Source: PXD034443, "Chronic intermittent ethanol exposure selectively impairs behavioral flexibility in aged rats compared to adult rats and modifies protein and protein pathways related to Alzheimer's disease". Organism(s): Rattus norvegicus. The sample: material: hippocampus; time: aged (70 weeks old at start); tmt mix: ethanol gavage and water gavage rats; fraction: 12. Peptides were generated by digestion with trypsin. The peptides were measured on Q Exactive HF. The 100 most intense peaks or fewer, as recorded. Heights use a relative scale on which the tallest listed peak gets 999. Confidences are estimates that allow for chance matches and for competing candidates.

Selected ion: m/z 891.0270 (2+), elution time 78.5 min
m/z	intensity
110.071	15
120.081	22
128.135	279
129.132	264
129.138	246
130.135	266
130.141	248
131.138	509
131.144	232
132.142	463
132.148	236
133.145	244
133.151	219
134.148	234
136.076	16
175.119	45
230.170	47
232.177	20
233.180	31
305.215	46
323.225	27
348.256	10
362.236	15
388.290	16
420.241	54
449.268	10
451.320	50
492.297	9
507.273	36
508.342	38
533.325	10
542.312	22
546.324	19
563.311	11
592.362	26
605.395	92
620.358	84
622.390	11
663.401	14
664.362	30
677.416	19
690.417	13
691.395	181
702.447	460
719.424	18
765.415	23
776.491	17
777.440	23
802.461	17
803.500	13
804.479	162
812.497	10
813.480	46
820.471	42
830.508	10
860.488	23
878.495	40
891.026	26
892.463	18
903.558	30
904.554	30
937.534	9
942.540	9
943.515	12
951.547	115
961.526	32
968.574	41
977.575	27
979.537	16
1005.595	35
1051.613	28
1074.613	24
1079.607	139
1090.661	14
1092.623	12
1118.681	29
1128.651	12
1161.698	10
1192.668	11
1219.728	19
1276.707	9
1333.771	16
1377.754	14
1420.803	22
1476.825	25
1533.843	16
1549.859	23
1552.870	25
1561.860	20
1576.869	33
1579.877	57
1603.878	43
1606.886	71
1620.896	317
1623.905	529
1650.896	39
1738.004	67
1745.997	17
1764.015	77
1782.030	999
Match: (tmtpro)-DSLAIFQPPGK(tmtpro), 0.99
Modifications: a TMTpro tag on the N-terminus and a TMTpro tag on K11; Monoisotopic mass: 1780.0380 Da; Precursor mass error: +0.8 ppm; Backbone bonds with an ion: 10 of 10; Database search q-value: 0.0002; Protein match: CACN subunit beta associated regulatory protein (Cbarp, F1MAS1); Precursor neutral mass: 1780.039 Da
Fragment assignments: {"120.081": "imm F", "128.135": "reporter", "129.132": "reporter", "129.138": "reporter", "130.135": "reporter", "130.141": "reporter", "131.138": "reporter", "131.144": "reporter", "132.142": "reporter", "132.148": "reporter", "133.145": "reporter", "133.151": "reporter", "134.148": "reporter", "305.215": "intact tag", "420.241": "b1", "451.320": "y1", "507.273": "b2", "508.342": "y2", "592.362": "a3", "605.395": "y3", "620.358": "b3", "663.401": "a4", "691.395": "b4", "702.447": "y4", "804.479": "b5", "813.480": "y5-NH3", "830.508": "y5", "891.026": "p²⁺", "951.547": "b6", "977.575": "y6", "1051.613": "a7", "1079.607": "b7", "1090.661": "y7", "1161.698": "y8"}